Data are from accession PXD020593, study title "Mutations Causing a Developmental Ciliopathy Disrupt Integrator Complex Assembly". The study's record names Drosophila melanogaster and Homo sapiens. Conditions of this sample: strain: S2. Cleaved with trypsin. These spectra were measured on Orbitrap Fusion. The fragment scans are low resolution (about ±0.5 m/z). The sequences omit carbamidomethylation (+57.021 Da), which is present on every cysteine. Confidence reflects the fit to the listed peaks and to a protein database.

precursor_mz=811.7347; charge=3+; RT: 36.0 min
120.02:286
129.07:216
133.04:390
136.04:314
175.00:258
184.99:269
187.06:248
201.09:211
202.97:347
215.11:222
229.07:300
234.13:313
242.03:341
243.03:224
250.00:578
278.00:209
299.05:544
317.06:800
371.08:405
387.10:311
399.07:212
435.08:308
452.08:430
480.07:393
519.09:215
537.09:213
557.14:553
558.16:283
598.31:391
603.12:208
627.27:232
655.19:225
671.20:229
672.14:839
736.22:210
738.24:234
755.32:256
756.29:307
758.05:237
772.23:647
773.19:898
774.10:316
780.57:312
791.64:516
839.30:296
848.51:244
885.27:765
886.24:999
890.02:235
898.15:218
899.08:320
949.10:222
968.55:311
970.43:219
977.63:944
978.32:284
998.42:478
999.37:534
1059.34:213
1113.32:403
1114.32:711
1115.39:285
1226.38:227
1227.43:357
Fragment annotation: y2 +SK (234.13), y3 +H (371.08), y5 +GE (557.14), y6 +N (671.20), y7 +T (772.23), y8 +L (885.27), y9 +I (998.42), y10 +D (1113.32), y11 +L (1226.38), y14^2 +NGL (756.29), y15^2 +A (791.64), y18^2 +TTI (949.10), y19^2 +G (977.63), y20^2 +Y (1059.34), b2 +DS (202.97), b3 +N (317.06), b4 +Y (480.07), b5 +G (537.09), y1-H2O (129.07), b2-H2O (184.99), b5-H2O (519.09), a2 (175.00), y16-NH3^2 or y16-H2O^2 (839.30), imm(Y) (136.04)
First choice: DSNYGTTIANGLLDILTNGEHSK
Match confidence: high
Mods: none; Formula: C103H165N29O39; Precursor error: +0.1 ppm; Intensity explained: 40%; Bonds covered: 15 of 22; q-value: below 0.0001; Protein: Bromodomain containing 7/9 (Brd7-9, Q9VLX2); Residues: 599-621; Protein's organism: Drosophila melanogaster; Neutral mass: 2432.182 Da